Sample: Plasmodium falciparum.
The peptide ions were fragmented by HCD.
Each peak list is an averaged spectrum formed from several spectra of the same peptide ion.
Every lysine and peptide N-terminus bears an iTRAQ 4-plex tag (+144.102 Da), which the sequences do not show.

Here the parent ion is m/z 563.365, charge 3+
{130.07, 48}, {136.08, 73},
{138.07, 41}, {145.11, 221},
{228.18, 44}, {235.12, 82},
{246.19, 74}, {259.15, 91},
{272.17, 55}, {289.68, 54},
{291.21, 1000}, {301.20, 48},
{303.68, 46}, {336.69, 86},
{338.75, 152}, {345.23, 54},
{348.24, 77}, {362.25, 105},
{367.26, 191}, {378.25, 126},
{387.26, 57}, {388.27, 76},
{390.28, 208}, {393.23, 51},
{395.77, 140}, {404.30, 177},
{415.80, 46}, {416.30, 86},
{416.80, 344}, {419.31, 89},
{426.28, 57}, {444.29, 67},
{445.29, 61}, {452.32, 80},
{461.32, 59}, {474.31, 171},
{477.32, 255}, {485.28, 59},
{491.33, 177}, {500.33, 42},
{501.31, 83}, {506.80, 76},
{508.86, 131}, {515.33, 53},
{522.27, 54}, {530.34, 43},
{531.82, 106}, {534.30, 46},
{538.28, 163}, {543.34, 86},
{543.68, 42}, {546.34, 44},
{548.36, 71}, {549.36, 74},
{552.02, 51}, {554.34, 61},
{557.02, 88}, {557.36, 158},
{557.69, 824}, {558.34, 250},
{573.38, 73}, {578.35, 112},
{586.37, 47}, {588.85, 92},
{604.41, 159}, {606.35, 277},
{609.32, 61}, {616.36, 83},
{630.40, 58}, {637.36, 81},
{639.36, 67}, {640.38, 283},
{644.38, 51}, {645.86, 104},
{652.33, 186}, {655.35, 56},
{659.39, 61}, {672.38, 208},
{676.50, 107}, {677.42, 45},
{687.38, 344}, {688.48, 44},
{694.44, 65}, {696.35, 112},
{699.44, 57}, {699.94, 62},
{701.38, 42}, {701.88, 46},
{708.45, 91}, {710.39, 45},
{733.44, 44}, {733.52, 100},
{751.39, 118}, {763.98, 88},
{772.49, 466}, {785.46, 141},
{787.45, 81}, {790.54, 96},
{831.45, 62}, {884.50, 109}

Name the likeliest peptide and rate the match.
1. RLEELLNLKK, near certain, 99%

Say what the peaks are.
{"145.11": "intact tag", "272.17": "b3^2", "291.21": "y1", "336.69": "b4^2", "338.75": "y3^2", "387.26": "y4-NH3^2", "393.23": "b5^2", "395.77": "y4^2", "452.32": "y5^2", "500.33": "int NLK", "506.80": "b7^2", "508.86": "y6^2", "543.34": "b3", "554.34": "b8-H2O^2", "557.36": "precursor-H2O^3", "557.69": "precursor-NH3^3", "573.38": "y7^2", "644.38": "a4", "655.35": "b4-NH3", "672.38": "b4", "676.50": "y3", "694.44": "y9^2", "699.44": "b9^2", "699.94": "b9^2 iso1", "785.46": "b5", "790.54": "y4"}

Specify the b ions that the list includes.
b3, b4, b5, b7 and b9.